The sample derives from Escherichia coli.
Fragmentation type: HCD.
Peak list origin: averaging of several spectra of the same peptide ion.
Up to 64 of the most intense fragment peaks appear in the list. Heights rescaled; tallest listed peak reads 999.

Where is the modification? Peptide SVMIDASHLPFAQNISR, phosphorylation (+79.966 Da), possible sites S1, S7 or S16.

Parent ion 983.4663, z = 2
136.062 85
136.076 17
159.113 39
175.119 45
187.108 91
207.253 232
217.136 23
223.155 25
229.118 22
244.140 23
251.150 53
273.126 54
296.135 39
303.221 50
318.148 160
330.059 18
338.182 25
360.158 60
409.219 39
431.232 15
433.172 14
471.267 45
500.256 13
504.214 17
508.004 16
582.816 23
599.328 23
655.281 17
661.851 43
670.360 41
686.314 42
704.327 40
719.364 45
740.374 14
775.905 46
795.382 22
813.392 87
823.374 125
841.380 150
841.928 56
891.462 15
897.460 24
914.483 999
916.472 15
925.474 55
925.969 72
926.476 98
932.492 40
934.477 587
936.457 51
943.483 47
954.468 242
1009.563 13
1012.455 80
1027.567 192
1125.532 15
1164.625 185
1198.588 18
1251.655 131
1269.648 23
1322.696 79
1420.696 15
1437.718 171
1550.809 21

The observation of b8 at 841.380, b9 at 954.468 and y8 at 1012.455 is consistent with S16 and inconsistent with S7. The site that agrees with b3 at 318.148, b8 at 841.380 and b9 at 954.468 is S16 and not S1. Site = S16; peptide = SVMIDASHLPFAQNIS[+79.9663]R.

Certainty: 0.99
Labelled peaks: 175.119 (y1), 1012.455 (y8), 1125.532 (y9), 1420.696 (y12), 187.108 (b2), 318.148 (b3), 431.232 (b4), 704.327 (b7), 841.380 (b8), 954.468 (b9), 1198.588 (b11), 1269.648 (b12), 244.140 (y2-H3PO4), 471.267 (y4-H3PO4), 599.328 (y5-H3PO4), 670.360 (y6-H3PO4), 914.483 (y8-H3PO4), 1027.567 (y9-H3PO4), 1164.625 (y10-H3PO4), 582.816 (y10-H3PO4++), 1322.696 (y12-H3PO4), 661.851 (y12-H3PO4++), 1437.718 (y13-H3PO4), 719.364 (y13-H3PO4++), 1550.809 (y14-H3PO4), 775.905 (y14-H3PO4++), 686.314 (b7-H2O), 823.374 (b8-H2O), 936.457 (b9-H2O), 159.113 (a2), 813.392 (a8), 926.476 (a9), 934.477 (precursor-H3PO4++), 223.155 (int HL-CO), 229.118 (int ID), 251.150 (int HL), 296.135 (int ASH), 338.182 (int SHL), 360.158 (int MID), 409.219 (int ASHL)